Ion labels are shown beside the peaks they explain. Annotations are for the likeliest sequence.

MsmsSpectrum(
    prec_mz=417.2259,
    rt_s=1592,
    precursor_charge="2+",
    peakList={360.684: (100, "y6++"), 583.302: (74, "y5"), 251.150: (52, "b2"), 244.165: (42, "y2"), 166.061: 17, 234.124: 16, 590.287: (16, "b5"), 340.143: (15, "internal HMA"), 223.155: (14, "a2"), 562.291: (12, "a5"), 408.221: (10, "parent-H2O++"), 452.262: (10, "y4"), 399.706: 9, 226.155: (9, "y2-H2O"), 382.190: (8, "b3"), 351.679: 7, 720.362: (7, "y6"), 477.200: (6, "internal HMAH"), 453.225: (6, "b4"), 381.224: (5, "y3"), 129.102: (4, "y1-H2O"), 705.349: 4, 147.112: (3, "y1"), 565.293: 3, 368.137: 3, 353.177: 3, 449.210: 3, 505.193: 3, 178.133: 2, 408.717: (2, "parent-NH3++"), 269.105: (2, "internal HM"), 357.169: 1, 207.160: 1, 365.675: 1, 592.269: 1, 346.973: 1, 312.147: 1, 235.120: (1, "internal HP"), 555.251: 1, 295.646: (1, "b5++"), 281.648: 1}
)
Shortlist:
1) LHMAHPK - 0.99
Modifications: none; Elemental formula: C37H60N12O8S; Theoretical neutral mass: 832.4378 Da; Error: -0.6 ppm; Explained intensity: 83%; Bond coverage: 6 of 6; From protein: Pre-mRNA-splicing factor spp42 (spp42, O14187); Protein positions: 482-488; Organism: Schizosaccharomyces pombe; Precursor neutral mass: 832.437 Da

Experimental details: Sample from Schizosaccharomyces pombe. Recorded for this sample: strain: h- cwf28-TAP::KanMX4; genotype: Cwf28 C-terminally TAP-tagged; material: tandem affinity purification eluate from cells; treatment: bait: Cwf28-TAP; medium: YE + 5S, 32 °C; extract: tandem affinity purification, tryptic digest. Cleavage enzyme: trypsin. MS/MS on LTQ Orbitrap Elite, fragmentation by HCD.